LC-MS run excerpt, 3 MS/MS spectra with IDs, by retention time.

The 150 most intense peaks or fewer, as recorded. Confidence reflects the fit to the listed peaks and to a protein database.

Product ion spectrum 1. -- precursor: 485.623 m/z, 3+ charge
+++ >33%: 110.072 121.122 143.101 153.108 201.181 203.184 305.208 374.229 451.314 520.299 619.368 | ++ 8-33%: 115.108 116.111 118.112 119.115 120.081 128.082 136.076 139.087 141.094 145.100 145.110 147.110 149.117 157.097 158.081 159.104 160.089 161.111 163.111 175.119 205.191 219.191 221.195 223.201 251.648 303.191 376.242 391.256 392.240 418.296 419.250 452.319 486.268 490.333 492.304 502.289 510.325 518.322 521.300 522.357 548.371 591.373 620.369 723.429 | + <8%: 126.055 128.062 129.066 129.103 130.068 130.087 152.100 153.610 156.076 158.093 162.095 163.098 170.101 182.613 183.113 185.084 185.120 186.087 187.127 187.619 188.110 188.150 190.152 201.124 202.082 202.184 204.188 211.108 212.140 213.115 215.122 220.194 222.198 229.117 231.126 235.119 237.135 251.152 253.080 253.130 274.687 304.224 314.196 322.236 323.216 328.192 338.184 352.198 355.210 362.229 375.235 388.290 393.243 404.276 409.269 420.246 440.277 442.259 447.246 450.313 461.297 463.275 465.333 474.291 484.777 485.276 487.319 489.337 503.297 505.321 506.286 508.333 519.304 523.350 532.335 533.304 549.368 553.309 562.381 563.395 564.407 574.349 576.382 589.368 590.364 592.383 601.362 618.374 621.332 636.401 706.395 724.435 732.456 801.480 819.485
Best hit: [iTRAQ8plex]-SQVISNAK[iTRAQ8plex] - 0.90
Calculated monoisotopic mass: 1453.8714 Da | Explained intensity: 32% | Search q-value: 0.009
Annotated peaks: {"115.108": "tag reporter", "116.111": "tag reporter", "118.112": "tag reporter", "119.115": "tag reporter", "121.122": "tag reporter", "392.240": "b(1)", "393.243": "b(1) M+1", "451.314": "y(1)", "452.319": "y(1) M+1", "492.304": "a(2)", "502.289": "b(2)-H2O", "505.321": "y(2)-NH3", "520.299": "b(2)", "521.300": "b(2) M+1", "522.357": "y(2)", "591.373": "a(3)", "601.362": "b(3)-H2O", "619.368": "b(3)", "620.369": "b(3) M+1", "636.401": "y(3)", "706.395": "y(4)-NH3", "723.429": "y(4)", "724.435": "y(4) M+1", "732.456": "b(4)", "801.480": "b(5)-H2O", "819.485": "b(5)"}

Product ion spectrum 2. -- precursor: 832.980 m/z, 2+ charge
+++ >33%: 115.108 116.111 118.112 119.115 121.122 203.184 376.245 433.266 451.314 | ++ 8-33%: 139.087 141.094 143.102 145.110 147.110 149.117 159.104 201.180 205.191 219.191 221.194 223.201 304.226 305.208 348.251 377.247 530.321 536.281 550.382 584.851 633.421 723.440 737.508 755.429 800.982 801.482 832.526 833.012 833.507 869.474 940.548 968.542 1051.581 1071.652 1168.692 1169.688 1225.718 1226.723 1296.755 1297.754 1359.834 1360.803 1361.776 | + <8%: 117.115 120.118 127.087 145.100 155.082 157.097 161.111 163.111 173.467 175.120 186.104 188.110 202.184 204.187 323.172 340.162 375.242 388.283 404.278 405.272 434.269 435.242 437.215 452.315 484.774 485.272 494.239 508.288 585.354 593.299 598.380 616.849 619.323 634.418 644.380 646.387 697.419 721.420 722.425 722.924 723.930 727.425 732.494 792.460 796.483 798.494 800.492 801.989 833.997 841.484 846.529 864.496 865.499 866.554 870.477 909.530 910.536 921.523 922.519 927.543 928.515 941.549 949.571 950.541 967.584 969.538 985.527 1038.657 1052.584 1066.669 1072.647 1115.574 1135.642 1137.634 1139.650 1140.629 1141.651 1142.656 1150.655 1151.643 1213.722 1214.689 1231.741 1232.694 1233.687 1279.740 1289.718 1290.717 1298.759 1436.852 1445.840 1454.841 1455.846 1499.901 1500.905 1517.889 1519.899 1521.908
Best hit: [iTRAQ8plex]-AGPPQNVM[Oxidation]VK[iTRAQ8plex] - 0.99
Calculated monoisotopic mass: 1663.9541 Da | Explained intensity: 54% | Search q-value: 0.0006
Annotated peaks: {"115.108": "tag reporter", "116.111": "tag reporter", "117.115": "tag reporter", "118.112": "tag reporter", "119.115": "tag reporter", "120.118": "tag reporter", "121.122": "tag reporter", "323.172": "internal-PPQ", "340.162": "internal-PQN", "348.251": "a(1)", "376.245": "b(1)", "377.247": "b(1) M+1", "405.272": "a(2)", "433.266": "b(2)", "434.269": "b(2) M+1", "437.215": "internal-PPQN", "451.314": "y(1)", "452.315": "y(1) M+1", "530.321": "b(3)", "536.281": "internal-PPQNV", "550.382": "y(2)", "584.851": "y(8)-CH4SO 2+", "585.354": "y(8)-CH4SO 2+ M+1", "616.849": "y(8) 2+", "633.421": "y(3)-CH4SO", "634.418": "y(3)-CH4SO M+1", "697.419": "y(3)", "755.429": "b(5)", "796.483": "y(4)", "800.982": "precursor-CH4SO 2+", "801.482": "precursor-CH4SO 2+ M+1", "801.989": "precursor-CH4SO 2+ M+2", "841.484": "a(6)", "846.529": "y(5)-CH4SO", "869.474": "b(6)", "870.477": "b(6) M+1", "910.536": "y(5)", "940.548": "a(7)", "941.549": "a(7) M+1", "950.541": "b(7)-H2O", "968.542": "b(7)", "969.538": "b(7) M+1", "1051.581": "b(8)-CH4SO", "1052.584": "b(8)-CH4SO M+1", "1115.574": "b(8)", "1135.642": "y(7)", "1168.692": "y(8)-CH4SO", "1169.688": "y(8)-CH4SO M+1", "1225.718": "y(9)-CH4SO", "1226.723": "y(9)-CH4SO M+1", "1232.694": "y(8)", "1233.687": "y(8) M+1", "1289.718": "y(9)", "1290.717": "y(9) M+1"}

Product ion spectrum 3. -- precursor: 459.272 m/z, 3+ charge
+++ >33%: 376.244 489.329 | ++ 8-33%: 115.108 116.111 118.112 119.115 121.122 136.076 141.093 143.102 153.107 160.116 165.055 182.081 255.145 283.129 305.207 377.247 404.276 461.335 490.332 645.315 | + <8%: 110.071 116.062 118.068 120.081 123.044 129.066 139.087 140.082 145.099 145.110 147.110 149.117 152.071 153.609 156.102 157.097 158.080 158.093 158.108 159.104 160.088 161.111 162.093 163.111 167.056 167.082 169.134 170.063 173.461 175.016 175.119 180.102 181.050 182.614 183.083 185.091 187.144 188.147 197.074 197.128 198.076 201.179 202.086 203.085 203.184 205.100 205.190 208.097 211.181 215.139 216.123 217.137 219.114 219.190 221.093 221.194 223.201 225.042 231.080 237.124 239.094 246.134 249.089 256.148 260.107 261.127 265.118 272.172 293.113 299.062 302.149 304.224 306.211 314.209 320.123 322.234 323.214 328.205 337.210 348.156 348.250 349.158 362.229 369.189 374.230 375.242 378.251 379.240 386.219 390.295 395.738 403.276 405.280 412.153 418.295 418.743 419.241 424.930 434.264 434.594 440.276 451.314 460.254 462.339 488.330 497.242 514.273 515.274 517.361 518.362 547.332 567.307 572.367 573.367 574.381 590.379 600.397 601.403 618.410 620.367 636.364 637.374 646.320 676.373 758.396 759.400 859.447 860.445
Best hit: [iTRAQ8plex]-VITIMQNPR - 0.99
Calculated monoisotopic mass: 1374.7960 Da | Explained intensity: 25% | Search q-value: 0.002 | Protein: Small ribosomal subunit protein uS13 (RPS18, P62272) | Position in protein: 67-75 | Protein's organism: Sus scrofa
Annotated peaks: {"115.108": "tag reporter", "116.111": "tag reporter", "118.112": "tag reporter", "119.115": "tag reporter", "121.122": "tag reporter", "158.093": "y(1)-NH3", "175.119": "y(1)", "255.145": "y(2)-NH3", "256.148": "y(2)-NH3 M+1", "272.172": "y(2)", "369.189": "y(3)-NH3", "386.219": "y(3)", "404.276": "b(1)", "405.280": "b(1) M+1", "497.242": "y(4)-NH3", "514.273": "y(4)", "515.274": "y(4) M+1", "517.361": "b(2)", "518.362": "b(2) M+1", "600.397": "b(3)-H2O", "601.403": "b(3)-H2O M+1", "618.410": "b(3)", "645.315": "y(5)", "646.320": "y(5) M+1", "758.396": "y(6)", "759.400": "y(6) M+1", "859.447": "y(7)", "860.445": "y(7) M+1"}

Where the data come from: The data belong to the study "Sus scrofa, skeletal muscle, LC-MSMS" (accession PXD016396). The sample under study is from Sus scrofa domesticus. Recorded for this sample: run type: fraction series; strain: Duroc x Landrace x Large White crossbred; material: longissimus dorsi skeletal muscle; multiplexed diets: control (1.31% lysine), lysine deficiency (0.83% lysine), lysine rescue, pooled reference; fraction: 14. The proteins had been digested by trypsin. Instrument: Orbitrap Fusion, HCD.